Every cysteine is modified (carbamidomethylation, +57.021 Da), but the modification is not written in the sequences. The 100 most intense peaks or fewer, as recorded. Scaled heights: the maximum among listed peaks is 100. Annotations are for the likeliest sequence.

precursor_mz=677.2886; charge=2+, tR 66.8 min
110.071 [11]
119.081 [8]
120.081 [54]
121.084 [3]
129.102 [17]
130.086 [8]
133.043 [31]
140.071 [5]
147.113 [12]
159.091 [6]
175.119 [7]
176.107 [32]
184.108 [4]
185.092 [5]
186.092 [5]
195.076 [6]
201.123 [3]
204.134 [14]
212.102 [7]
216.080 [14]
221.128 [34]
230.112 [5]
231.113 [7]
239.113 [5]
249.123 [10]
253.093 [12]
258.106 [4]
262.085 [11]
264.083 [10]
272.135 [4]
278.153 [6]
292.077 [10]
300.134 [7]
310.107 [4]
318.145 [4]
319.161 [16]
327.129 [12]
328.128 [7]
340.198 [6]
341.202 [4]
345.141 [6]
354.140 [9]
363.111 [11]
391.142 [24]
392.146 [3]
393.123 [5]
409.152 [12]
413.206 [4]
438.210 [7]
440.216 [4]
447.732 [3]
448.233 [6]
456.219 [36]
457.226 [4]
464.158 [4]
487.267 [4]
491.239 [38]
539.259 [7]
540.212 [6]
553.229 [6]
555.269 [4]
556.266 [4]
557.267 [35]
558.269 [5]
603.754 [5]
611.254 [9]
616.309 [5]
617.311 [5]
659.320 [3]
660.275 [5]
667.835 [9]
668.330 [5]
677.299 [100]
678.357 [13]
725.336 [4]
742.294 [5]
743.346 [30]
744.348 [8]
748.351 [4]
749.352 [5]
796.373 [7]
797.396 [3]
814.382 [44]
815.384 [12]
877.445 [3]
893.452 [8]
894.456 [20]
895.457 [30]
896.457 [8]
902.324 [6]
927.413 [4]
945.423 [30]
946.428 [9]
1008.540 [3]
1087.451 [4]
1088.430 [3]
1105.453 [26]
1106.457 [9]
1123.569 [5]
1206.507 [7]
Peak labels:
Imm-H 110.07
Imm-F 120.08
Imm-F M+1 121.08
y1-H2O+ 129.10
y1-NH3+ 130.09
Imm-C(cam) 133.04
y1+ 147.11
Imm-W 159.09
y2+ 204.13
a2+ 221.13
b2-H2O+ 231.11
TH internal 239.11
b2+ 249.12
HD internal 253.09
TC internal 262.09
CM-CO internal 264.08
CM internal 292.08
y3+ 319.16
THD internal 354.14
b3-H2O+ 391.14
b3-H2O+ M+1 392.15
TCM internal 393.12
b3+ 409.15
y4-H2O+ 438.21
y4+ 456.22
y4+ M+1 457.23
y5-H2O+ 539.26
y9++ 553.23
y5+ 557.27
y5+ M+1 558.27
y10++ 603.75
y6-H2O+ 725.34
y6+ 743.35
y6+ M+1 744.35
y7-H2O+ 796.37
y7+ 814.38
y7+ M+1 815.38
y8-H2O+ 927.41
y8+ 945.42
y8+ M+1 946.43
y9-H2O+ 1087.45
y9-NH3+ 1088.43
y9+ 1105.45
y9+ M+1 1106.46
y10+ 1206.51
Candidates:
1. FTCMAWTHDGK (confidence 0.99)
Modifications: only the fixed ones
Elemental formula: C59H84N16O17S2
Error: -1.1 ppm
Matched intensity: 55%
Backbone bonds with an ion: 10 of 10
Protein match: Prolyl endopeptidase (Prep, Q9QUR6)
Position in protein: 173-183
Organism: Mus musculus
Stretches of unproven order: none

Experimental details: Material from Mus musculus was analysed. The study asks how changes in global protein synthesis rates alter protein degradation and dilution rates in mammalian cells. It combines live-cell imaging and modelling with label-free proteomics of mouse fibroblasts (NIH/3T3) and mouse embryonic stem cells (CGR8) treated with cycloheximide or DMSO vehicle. Peptides were produced with trypsin as the protease. Spectra from Orbitrap Exploris 480, fragmentation method HCD.